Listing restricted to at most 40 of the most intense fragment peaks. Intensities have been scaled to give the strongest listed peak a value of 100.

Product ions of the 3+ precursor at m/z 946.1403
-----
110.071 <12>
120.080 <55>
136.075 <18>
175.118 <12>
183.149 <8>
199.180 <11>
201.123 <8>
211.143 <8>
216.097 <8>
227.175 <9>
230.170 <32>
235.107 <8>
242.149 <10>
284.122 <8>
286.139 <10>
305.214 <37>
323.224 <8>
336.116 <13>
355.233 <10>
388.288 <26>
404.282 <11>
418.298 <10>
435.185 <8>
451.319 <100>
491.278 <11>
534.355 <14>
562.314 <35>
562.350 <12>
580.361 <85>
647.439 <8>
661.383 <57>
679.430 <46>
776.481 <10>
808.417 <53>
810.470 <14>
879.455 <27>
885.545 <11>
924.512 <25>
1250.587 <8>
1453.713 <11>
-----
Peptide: ILQSSSEVGYDAMLGDFVNMVEK[+304.2071]
Confidence in the match: 90%
PTMs: a TMTpro tag on K23; Calculated mass: 2835.3995 Da; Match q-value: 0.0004
Fragment ions:
451.319  y1
580.361  y2
679.430  y3
810.470  y4
924.512  y5
227.175  b2
355.233  b3
1250.587  b12
562.350  y2-18
199.180  a2
216.097  int QS
242.149  int LQ
286.139  int EVG
336.116  int GYD
435.185  int VGYD
120.080  imm. F
136.075  imm. Y
305.214  intact tag

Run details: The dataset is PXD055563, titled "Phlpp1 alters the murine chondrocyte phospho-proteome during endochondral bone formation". The sample comes from Mus musculus. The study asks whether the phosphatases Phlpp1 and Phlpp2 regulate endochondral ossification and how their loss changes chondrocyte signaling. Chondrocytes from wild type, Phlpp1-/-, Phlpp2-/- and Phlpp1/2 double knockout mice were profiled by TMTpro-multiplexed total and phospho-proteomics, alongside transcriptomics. Recorded for this sample: material: chondrocytes; extract: total protein (unenriched); fraction: 01. enzyme=trypsin. Which instrument? Orbitrap Fusion Lumos.